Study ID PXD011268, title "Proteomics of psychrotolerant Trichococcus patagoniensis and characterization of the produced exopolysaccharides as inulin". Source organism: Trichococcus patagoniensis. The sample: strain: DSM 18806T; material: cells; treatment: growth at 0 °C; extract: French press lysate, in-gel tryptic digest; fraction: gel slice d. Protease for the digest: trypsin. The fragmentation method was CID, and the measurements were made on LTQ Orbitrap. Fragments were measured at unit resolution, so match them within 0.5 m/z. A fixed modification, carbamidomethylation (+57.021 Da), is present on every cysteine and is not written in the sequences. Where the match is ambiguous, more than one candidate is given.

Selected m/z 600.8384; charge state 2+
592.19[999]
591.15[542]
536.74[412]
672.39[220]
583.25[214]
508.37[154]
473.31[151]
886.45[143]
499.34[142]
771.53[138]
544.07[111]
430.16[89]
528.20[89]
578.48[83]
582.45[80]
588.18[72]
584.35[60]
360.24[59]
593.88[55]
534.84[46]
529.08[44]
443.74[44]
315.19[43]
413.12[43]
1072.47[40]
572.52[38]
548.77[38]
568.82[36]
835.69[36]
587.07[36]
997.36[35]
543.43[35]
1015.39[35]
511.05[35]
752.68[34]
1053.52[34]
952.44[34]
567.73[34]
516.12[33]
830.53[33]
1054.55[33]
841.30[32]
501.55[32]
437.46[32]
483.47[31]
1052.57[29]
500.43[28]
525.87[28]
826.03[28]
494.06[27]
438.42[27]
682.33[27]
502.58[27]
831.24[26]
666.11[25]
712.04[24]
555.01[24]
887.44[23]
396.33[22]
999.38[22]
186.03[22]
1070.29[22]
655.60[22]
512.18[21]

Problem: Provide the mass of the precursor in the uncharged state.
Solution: Result 1199.662 Da; calc: (m/z − 1.00728) × 2.

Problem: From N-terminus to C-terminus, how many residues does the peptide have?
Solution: Its length is 11 residues.

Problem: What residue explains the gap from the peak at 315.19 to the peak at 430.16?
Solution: Observed 114.97, residue mass 115.03, matched to aspartate (D).

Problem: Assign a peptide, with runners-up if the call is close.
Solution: NAEDVAKLRGK (confidence 0.99)

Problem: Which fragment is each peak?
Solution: 315.19: b3, 360.24: y3, 413.12: b4-NH3, 430.16: b4, 443.74: y8²⁺, 473.31: y4, 499.34: b9²⁺ or y9-H2O²⁺, 508.37: y9²⁺, 544.07: y10²⁺, 583.25: b6-NH3, 592.19: precursor-H2O²⁺, 672.39: y6, 771.53: y7, 886.45: y8, 887.44: y8+i